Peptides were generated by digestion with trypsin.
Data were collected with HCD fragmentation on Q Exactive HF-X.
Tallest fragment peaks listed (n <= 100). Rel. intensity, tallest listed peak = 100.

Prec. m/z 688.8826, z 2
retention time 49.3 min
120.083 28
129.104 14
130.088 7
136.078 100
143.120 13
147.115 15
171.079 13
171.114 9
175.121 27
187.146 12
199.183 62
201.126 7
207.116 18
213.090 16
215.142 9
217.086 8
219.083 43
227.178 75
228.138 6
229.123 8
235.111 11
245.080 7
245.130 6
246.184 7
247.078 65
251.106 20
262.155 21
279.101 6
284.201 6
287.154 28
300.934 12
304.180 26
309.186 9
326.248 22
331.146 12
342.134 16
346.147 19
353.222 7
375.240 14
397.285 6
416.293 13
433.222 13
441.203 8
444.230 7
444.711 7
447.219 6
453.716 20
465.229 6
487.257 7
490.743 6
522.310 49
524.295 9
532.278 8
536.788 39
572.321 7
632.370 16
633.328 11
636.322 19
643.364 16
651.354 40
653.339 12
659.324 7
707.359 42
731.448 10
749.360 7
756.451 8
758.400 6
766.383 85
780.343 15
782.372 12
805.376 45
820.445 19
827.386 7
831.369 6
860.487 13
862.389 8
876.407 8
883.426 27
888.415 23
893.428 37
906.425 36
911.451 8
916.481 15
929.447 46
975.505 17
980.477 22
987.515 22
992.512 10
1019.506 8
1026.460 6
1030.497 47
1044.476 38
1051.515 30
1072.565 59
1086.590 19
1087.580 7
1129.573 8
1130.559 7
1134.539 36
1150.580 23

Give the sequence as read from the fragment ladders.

The precursor has m/z 688.8826 and charge 2+, which gives a neutral mass of 1375.751 Da.

y ions read from the C-terminal end; the starting point is water plus a proton (19.018):
y1 175.121: +156.103 = R
y(n) 636.322: +461.201 = unidentified residues
y(n) 707.359: +71.037 = A
y(n) 820.445: +113.086 = L/I
y(n) 980.477: +160.032 = C(+57.02)
y(n) 1051.515: +71.038 = A
y(n) 1150.580: +99.065 = V
How far from the last y ion to MH+? 226.18 = perhaps L/I + L/I

b-ion series, N-terminus onward, starting at 1.007 (a proton):
b2 227.178: +226.171 = perhaps L/I + L/I
b3 326.248: +99.070 = V
b4 397.285: +71.037 = A

Partial sequence: <gap 226.171>VAC(cam)LA<gap 461.201>R. Mass does not tell L from I, so L stands for either.

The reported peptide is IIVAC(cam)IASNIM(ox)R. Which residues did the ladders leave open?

II accounts for the 226.171 gap (calc. 226.168).
SNIM(ox) accounts for the 461.201 gap (calc. 461.194).
The peptide's calculated mass is 1375.732 Da.

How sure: very strong, 99%
Interpreted peaks: 175.121 [y1]; 636.322 [y5]; 707.359 [y6]; 820.445 [y7]; 980.477 [y8]; 490.743 [y8++]; 1051.515 [y9]; 1150.580 [y10]; 227.178 [b2]; 326.248 [b3]; 397.285 [b4]; 572.321 [y5-CH4SO]; 643.364 [y6-CH4SO]; 756.451 [y7-CH4SO]; 916.481 [y8-CH4SO]; 987.515 [y9-CH4SO]; 1086.590 [y10-CH4SO]; 199.183 [a2]
Another precursor seems to contribute: DMVFTEEYSVR, 2+, precursor 688.32. Ions: 247.078 [b2]; 346.147 [b3]; 883.426 [y7]; 1030.497 [y8]; 1129.573 [y9]